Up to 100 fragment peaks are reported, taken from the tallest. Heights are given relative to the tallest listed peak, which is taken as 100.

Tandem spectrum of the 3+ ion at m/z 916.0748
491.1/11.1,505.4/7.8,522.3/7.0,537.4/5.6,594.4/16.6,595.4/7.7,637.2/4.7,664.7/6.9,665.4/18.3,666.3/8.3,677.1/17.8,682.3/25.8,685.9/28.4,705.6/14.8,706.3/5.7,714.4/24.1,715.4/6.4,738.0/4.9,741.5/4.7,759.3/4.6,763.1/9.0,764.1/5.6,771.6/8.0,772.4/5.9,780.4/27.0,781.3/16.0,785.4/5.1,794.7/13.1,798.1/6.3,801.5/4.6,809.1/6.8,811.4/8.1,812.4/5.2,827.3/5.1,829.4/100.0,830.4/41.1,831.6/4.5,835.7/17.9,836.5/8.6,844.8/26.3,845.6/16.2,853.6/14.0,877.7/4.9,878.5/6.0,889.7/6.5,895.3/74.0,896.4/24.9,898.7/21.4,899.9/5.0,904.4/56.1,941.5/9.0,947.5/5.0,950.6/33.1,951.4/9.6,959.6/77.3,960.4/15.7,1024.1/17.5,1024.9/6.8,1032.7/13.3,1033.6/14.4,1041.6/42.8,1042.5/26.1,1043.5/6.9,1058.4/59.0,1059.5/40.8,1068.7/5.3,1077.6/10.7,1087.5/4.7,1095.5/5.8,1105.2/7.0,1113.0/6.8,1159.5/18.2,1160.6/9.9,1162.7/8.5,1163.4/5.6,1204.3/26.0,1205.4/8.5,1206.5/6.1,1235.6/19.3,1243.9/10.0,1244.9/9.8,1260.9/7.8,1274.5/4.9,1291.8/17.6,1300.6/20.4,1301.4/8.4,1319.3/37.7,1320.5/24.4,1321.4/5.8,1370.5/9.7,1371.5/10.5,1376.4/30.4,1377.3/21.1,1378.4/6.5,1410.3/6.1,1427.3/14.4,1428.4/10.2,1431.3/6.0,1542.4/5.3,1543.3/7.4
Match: AHLSIC[Carbamidomethyl]FPDYDGPNTYDDAGNYIK [high]
Mods: carbamidomethylation on C6
Chemical formula: C122H172N30O41S
Calculated monoisotopic mass: 2745.2017 Da
Intensity explained: 55%
Protein's organism: Rattus norvegicus
Measured neutral mass: 2745.203 Da
Order not shown by the fragments: A1-I5, P8-D9, Y10-D11, P13-N14
Matched peaks:
| m/z | ion |
|---|---|
| 537.4 | y4 |
| 594.4 | y5 |
| 665.4 | y6 |
| 780.4 | y7 |
| 895.3 | y8 |
| 1058.4 | y9 |
| 1159.5 | y10 |
| 1370.5 | y12 |
| 685.9 | y12++ |
| 714.4 | y13++ |
| 853.6 | y15++ |
| 959.6 | y17++ |
| 1113.0 | y19++ |
| 522.3 | b5 |
| 682.3 | b6 |
| 829.4 | b7 |
| 1376.4 | b12 |
| 794.7 | b14++ |
| 1162.7 | b21++ |
| 1243.9 | b22++ |
| 1300.6 | b23++ |
| 950.6 | y17-H2O++ |
| 1024.1 | y18-H2O++ |
| 811.4 | b7-H2O |
| 1041.6 | b18++ or b9 |
| 595.4 | y5 iso1 |
| 666.3 | y6 iso1 |
| 781.3 | y7 iso1 |
| 812.4 | b7-H2O iso1 |
| 830.4 | b7 iso1 |
| 896.4 | y8 iso1 |
| 1059.5 | y9 iso1 |
| 1160.6 | y10 iso1 |
| 1377.3 | b12 iso1 |

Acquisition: The material is from Rattus norvegicus. The sample: strain: Brown Norway; material: retina. Digestion: trypsin. Data acquired on LTQ Orbitrap Velos. Expect fragment mass errors of up to 0.5 m/z.